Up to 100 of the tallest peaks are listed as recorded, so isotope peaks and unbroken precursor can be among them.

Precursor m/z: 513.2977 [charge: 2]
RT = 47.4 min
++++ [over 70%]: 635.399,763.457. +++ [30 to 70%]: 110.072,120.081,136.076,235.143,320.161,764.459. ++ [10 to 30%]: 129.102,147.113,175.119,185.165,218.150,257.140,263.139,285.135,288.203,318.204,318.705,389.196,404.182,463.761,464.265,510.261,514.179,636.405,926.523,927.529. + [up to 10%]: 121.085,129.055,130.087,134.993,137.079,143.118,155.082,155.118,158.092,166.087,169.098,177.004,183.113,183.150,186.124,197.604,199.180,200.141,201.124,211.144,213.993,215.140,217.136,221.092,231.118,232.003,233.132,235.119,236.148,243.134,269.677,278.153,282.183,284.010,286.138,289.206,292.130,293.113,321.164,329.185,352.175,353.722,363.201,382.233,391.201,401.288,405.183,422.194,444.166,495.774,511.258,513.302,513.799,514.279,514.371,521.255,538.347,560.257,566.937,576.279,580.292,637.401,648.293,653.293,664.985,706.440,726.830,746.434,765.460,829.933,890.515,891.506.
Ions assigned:
- 110.072: H immonium
- 136.076: Y immonium
- 137.079: Y immonium M+1
- 158.092: y(1)-NH3
- 169.098: int. AP
- 175.119: y(1)
- 221.092: int. YG
- 235.119: int. PH
- 235.143: a(2)
- 236.148: a(2) M+1
- 263.139: b(2)
- 269.677: y(4)++
- 288.203: y(2)
- 289.206: y(2) M+1
- 292.130: int. YGA
- 318.204: y(5)++
- 318.705: y(5)++ M+1
- 320.161: b(3)
- 321.164: b(3) M+1
- 353.722: y(6)++
- 363.201: a(4)
- 382.233: y(7)++
- 391.201: b(4)
- 401.288: y(3)
- 463.761: y(8)++
- 464.265: y(8)++ M+1
- 513.302: p++
- 513.799: p++ M+1
- 538.347: y(4)
- 635.399: y(5)
- 636.405: y(5) M+1
- 706.440: y(6)
- 746.434: y(7)-NH3
- 763.457: y(7)
- 764.459: y(7) M+1
- 765.460: y(7) M+2
- 926.523: y(8)
- 927.529: y(8) M+1
Proposed peptides:
1. VYGAPHLLR - 0.99
Modifications: none; Chemical formula: C48H76N14O11; Calculated monoisotopic mass: 1024.5818 Da; Precursor error: -0.9 ppm; Bond coverage: 8 of 8; Precursor neutral mass: 1024.581 Da; Stretches of unproven order: none

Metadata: Species sampled: Homo sapiens. The fragmentation method was HCD.